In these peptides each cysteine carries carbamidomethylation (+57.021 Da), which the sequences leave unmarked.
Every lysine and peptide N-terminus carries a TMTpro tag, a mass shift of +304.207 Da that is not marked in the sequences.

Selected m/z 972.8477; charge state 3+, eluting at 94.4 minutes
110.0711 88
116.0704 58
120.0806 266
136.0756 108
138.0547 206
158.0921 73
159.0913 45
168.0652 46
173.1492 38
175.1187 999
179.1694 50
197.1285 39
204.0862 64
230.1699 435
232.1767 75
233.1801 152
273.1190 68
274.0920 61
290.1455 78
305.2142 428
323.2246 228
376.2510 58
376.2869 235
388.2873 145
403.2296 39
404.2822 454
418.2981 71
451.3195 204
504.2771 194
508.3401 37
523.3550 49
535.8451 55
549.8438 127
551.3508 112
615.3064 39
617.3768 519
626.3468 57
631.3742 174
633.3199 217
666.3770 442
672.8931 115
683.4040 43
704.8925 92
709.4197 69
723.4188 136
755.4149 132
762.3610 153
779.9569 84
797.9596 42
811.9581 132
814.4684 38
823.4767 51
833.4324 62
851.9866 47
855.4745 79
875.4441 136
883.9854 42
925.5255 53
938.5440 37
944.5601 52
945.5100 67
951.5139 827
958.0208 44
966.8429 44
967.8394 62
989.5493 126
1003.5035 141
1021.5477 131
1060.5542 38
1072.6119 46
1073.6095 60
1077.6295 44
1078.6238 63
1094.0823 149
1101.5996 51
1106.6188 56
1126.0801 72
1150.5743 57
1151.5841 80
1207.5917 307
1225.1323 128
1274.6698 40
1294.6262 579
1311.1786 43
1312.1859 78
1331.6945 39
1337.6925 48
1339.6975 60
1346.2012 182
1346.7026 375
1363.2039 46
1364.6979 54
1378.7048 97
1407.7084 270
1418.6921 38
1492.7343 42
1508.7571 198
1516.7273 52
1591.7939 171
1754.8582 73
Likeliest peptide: VFDKYM[Oxidation]TISGFQIEETIDR [0.99]
Theoretical neutral mass: 2915.5236 Da
Mass error: -0.8 ppm
Protein: Annexin A5 (ANXA5, P08758)
Protein positions: 209-227
Precursor neutral mass: 2915.521 Da
Annotation: 120.0806 = immonium F; 136.0756 = immonium Y; 158.0921 = y1-NH3; 175.1187 = y1; 273.1190 = y2-NH3; 290.1455 = y2; 305.2142 = cleaved tag; 376.2869 = a1; 403.2296 = y3; 404.2822 = b1; 504.2771 = y4; 523.3550 = a2; 549.8438 = b4++; 551.3508 = b2; 615.3064 = y5-H2O; 631.3742 = b5++; 633.3199 = y5; 666.3770 = b3; 704.8925 = b6++; 755.4149 = b7++; 762.3610 = y6; 811.9581 = b8++; 855.4745 = b9++; 875.4441 = y7; 883.9854 = b10++; 951.5139 = p-CH4SO+++; 966.8429 = p-H2O+++; 1003.5035 = y8; 1021.5477 = b12++; 1094.0823 = y16-CH4SO++; 1126.0801 = y16++; 1150.5743 = y9; 1151.5841 = y9 isotope; 1207.5917 = y10; 1294.6262 = y11; 1363.2039 = b18-NH3++; 1407.7084 = y12; 1508.7571 = y13; 1591.7939 = y14-CH4SO; 1754.8582 = y15-CH4SO

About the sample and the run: Sample species: Homo sapiens. Digestion was done with trypsin. Instrument and fragmentation method: Orbitrap Exploris 480, HCD.